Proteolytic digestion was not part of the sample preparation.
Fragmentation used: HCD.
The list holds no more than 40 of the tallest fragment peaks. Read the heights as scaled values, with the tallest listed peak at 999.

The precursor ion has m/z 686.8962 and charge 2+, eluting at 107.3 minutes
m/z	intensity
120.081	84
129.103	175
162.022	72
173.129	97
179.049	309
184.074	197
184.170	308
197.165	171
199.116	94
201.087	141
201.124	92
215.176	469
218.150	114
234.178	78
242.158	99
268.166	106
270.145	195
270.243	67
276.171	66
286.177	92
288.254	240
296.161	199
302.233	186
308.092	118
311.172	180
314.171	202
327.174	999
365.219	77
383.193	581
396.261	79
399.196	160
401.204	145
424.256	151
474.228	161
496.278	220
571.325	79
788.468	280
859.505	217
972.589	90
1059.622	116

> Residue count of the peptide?
13 residues.

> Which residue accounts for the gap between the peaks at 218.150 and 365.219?
A residue mass of 147.068, that of phenylalanine (F), matches the observed gap of 147.069.

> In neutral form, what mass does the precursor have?
Take the m/z, subtract 1.00728, multiply what remains by 2, and you get 1371.778 Da.

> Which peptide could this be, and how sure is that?
[Acetyl]-ASLSLAPVNIFKA (high)

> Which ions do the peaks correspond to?
120.081 imm(F), 201.087 b2, 201.124 y2-NH3, 218.150 y2, 268.166 int(APV), 286.177 a3, 296.161 b3-H2O, 311.172 int(PVN), 314.171 b3, 365.219 y3, 383.193 b4-H2O, 401.204 b4, 424.256 int(PVNI), 496.278 b5-H2O, 571.325 int(PVNIF), 788.468 y7, 859.505 y8, 972.589 y9, 1059.622 y10

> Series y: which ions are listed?
y2, y3, y7, y8, y9 and y10.

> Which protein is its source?
T-complex protein 1 subunit beta (Cct2, P80314), residues 2 to 14.

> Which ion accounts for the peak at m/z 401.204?
m/z 401.204: b4, the first 4 residues (ASLS), charge 1+.